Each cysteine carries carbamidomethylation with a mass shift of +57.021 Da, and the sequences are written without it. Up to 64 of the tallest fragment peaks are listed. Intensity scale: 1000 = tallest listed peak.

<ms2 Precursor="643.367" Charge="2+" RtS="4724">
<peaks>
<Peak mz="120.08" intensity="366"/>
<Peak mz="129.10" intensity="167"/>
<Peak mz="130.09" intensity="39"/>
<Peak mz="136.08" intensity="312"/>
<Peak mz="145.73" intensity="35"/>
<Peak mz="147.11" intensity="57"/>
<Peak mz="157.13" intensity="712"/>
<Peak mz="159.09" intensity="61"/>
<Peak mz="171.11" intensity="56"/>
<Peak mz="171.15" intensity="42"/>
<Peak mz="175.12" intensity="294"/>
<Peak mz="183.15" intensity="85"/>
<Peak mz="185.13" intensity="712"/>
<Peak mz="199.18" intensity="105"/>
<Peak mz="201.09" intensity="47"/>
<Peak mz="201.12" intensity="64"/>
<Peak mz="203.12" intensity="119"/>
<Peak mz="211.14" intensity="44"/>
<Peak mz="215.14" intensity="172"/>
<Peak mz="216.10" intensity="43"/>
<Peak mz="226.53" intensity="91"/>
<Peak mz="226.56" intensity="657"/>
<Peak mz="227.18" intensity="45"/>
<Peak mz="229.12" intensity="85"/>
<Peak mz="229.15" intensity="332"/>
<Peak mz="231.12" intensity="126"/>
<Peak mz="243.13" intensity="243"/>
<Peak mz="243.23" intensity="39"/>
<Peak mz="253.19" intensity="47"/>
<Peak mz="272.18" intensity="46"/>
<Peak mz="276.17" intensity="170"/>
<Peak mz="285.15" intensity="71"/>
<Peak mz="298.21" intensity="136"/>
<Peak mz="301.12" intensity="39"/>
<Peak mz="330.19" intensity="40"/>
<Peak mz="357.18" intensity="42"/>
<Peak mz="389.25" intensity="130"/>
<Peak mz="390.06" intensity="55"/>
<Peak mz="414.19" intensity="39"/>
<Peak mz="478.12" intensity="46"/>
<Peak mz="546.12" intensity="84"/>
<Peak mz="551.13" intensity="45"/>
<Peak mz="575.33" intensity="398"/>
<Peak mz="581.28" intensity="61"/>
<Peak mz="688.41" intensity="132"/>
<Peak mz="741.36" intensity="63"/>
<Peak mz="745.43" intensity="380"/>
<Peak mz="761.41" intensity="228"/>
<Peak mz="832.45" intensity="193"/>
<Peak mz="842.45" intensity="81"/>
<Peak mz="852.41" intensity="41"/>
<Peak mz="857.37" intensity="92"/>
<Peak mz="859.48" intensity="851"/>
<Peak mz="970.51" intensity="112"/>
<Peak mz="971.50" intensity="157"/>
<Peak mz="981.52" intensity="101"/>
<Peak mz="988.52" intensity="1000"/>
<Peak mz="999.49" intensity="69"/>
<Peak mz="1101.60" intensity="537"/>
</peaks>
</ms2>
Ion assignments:
m/z 157.13: a(2)+
m/z 159.09: immonium W
m/z 171.11: int. GI
m/z 175.12: y(1)+
m/z 185.13: b(2)+
m/z 199.18: int. LL-CO
m/z 215.14: int. IT
m/z 227.18: int. LL
m/z 243.13: int. LE
m/z 276.17: y(2)+
m/z 285.15: int. NGI
m/z 298.21: b(3)+
m/z 301.12: int. ENG
m/z 357.18: int. LEN
m/z 389.25: y(3)+
m/z 414.19: int. LENG
m/z 575.33: y(4)+
m/z 688.41: y(5)+
m/z 745.43: y(6)+
m/z 842.45: y(7)-NH3+
m/z 859.48: y(7)+
m/z 970.51: y(8)-H2O+
m/z 971.50: y(8)-NH3+
m/z 988.52: y(8)+
m/z 1101.60: y(9)+
Best match: ALLENGIWITR (99%)
PTMs: none
Formula: C59H96N16O16
Monoisotopic mass: 1284.7190 Da
Explained intensity: 63%
Protein match: Fibronectin type-III domain-containing protein (CBS1_06750, A0ABX5QSF4)
Location: 84-94
Observed mass: 1284.719 Da
Stretches of unproven order: A1-L2

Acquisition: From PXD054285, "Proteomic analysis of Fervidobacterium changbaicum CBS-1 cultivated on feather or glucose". The biological source of the sample is Fervidobacterium changbaicum. The sample: strain: CBS-1; genome: CP026721. Enzyme: trypsin. Tandem mass spectra were obtained on Orbitrap Exploris 480.